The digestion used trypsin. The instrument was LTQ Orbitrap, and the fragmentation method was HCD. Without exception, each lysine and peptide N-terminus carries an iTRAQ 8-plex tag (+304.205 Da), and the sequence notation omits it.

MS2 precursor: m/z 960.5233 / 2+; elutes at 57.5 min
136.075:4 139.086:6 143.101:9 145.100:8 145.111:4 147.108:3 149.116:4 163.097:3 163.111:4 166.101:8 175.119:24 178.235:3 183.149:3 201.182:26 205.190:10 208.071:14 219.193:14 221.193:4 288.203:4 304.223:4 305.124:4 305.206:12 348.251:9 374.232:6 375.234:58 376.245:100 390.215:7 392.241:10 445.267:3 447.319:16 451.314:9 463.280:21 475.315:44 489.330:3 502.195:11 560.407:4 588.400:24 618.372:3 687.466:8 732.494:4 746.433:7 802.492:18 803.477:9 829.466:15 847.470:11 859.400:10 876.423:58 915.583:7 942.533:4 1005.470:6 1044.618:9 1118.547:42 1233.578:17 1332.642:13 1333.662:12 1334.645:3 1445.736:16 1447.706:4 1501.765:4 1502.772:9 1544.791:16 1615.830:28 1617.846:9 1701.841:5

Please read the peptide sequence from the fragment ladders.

The uncharged mass of the precursor at m/z 960.5233 (2+) is 1919.032 Da.

For the y series, read from the C-terminus and start from water plus a proton (19.018):
y1 175.119: +156.101 = R
y2 288.203: +113.084 = L/I
y3 375.234: +87.031 = S
y ion 876.423: +501.189 = a gap of unknown composition
y ion 1005.470: +129.047 = E
y ion 1118.547: +113.077 = L/I
y ion 1233.578: +115.031 = D
y ion 1332.642: +99.064 = V
y ion 1445.736: +113.094 = L/I
y ion 1544.791: +99.055 = V
End of the y ladder to MH+: 375.25 = A with the terminal +304.21

b ladder, starting at 1.007 for a proton, read from the N-terminus:
b1 376.245: +375.238 = A with the terminal +304.21
b2 475.315: +99.070 = V
b3 588.400: +113.085 = L/I
b4 687.466: +99.066 = V
b5 802.492: +115.026 = D
b6 915.583: +113.091 = L/I
b7 1044.618: +129.035 = E

Sequence with mass gaps: AVLVDLE[501.189]SLR. L is written for L/I.

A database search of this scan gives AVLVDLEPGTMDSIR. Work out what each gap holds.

- PGTMD: calculated 501.189, observed 501.189
Calculated mass 1919.034 Da; observed 1919.032 Da.

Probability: 0.99
Fragment annotation:
mz,ion
376.245,b1
876.423,y8
375.234,y3
475.315,b2
1118.547,y10
588.400,b3
175.119,y1
802.492,b5
1233.578,y11
1544.791,y14
1445.736,y13
447.319,a2
1332.642,y12
502.195,internal PGTMD
859.400,y8-NH3
348.251,a1
1044.618,b7
687.466,b4
915.583,b6
1005.470,y9
560.407,a3
288.203,y2